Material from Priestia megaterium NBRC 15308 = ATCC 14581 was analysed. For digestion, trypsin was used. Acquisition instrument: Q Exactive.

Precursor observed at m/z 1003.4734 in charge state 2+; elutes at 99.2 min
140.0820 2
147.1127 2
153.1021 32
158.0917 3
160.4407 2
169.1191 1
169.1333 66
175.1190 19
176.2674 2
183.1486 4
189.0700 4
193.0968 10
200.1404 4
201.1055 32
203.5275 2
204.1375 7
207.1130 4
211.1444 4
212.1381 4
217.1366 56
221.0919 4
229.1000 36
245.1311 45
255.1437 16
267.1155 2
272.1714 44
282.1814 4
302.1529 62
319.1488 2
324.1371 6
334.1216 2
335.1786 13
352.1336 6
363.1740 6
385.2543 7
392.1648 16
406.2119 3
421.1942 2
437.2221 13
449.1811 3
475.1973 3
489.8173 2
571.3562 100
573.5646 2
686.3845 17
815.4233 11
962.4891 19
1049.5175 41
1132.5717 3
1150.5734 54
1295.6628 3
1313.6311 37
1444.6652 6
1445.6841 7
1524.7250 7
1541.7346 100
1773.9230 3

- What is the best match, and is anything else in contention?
  LMGYPMYTSFEDSVIPR
Certainty: high, 99%

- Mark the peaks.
  y13 (1541.7346), y5 (571.3562), b3 (302.1529), a2 (217.1366), y10 (1150.5734), b2 (245.1311), y2 (272.1714), y9 (1049.5175), y11 (1313.6311), internal PM (229.1000), internal PM-CO (201.1055), y8 (962.4891), y1 (175.1190), y6 (686.3845), y2-NH3 (255.1437), internal YPM (392.1648), y7 (815.4233), internal GY-CO (193.0968), y3 (385.2543), y12 (1444.6652), internal MGY (352.1336), internal GY (221.0919), internal IP-CO (183.1486), internal MG (189.0700), internal IP (211.1444), internal MGYP (449.1811), y1-NH3 (158.0917), y10-H2O (1132.5717)

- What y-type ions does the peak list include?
  y1, y2, y3, y5, y6, y7, y8, y9, y10, y11, y12 and y13.

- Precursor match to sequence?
  The m/z should be 1003.4735 in theory, so the error is -0.1 ppm.